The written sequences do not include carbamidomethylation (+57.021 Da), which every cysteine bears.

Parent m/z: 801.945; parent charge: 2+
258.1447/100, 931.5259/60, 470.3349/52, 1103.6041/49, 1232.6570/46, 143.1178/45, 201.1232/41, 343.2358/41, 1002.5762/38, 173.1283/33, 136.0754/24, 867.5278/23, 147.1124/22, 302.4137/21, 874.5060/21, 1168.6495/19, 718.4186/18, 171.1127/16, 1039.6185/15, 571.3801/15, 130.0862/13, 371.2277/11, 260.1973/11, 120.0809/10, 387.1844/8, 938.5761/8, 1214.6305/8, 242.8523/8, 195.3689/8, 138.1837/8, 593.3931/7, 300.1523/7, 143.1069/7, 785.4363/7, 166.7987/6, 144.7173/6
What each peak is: 147.1124 y1; 260.1973 y2; 470.3349 y4; 571.3801 y5; 718.4186 y6; 874.5060 y8; 931.5259 y9; 1002.5762 y10; 1103.6041 y11; 1232.6570 y12; 201.1232 b2; 258.1447 b3; 371.2277 b4; 130.0862 y1-NH3; 867.5278 y9-CH4SO; 1039.6185 y11-CH4SO; 1168.6495 y12-CH4SO; 1214.6305 y12-H2O; 173.1283 a2; 343.2358 a4; 143.1178 LG-CO internal; 171.1127 LG internal
Ranking:
1. SLGIETAGGVM(+15.99)TPLIK (prob. 99%)
Molecular formula: C70H123N17O23S | Explained intensity: 84% | Termini: one end was not made by the enzyme | Residues whose order the peaks leave open: S1-L2, G9-V10, P13-L14

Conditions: Sample species: Homo sapiens. Peptides were generated by digestion with trypsin. Run on Q Exactive HF-X, fragmented with HCD.